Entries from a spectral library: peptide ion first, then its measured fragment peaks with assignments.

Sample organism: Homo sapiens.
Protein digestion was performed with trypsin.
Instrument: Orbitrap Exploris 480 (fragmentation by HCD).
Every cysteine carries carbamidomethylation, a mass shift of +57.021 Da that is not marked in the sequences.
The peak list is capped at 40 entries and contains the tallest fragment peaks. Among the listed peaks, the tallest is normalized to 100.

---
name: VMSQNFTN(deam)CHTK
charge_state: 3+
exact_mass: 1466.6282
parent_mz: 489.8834
mz: [120.081, 129.055, 129.103, 130.087, 131.071, 136.076, 147.113, 149.081, 155.118, 175.120, 181.061, 185.165, 199.181, 203.122, 213.160, 216.099, 228.584, 248.161, 342.169, 361.198, 385.221, 440.263, 480.746, 482.287, 545.249, 581.355, 605.271, 643.342, 660.278, 680.373, 683.330, 750.318, 752.354, 761.325, 765.309, 830.457, 832.443, 864.397, 908.396, 1022.435]
rel: [95, 26, 100, 21, 32, 26, 47, 16, 89, 58, 16, 61, 28, 76, 15, 40, 23, 24, 18, 20, 16, 46, 15, 26, 15, 29, 17, 25, 29, 17, 23, 23, 20, 34, 39, 16, 23, 15, 18, 25]
ann: ["Imm-F", null, "y1-H2O", "y1-NH3", null, null, "y1", null, null, null, null, null, null, "a2", null, null, null, "y2", null, null, "y3", null, null, null, "y4", null, null, null, "y5", null, null, null, null, "y6", null, null, null, null, "y7", "y8"]
Estimated probability: 99%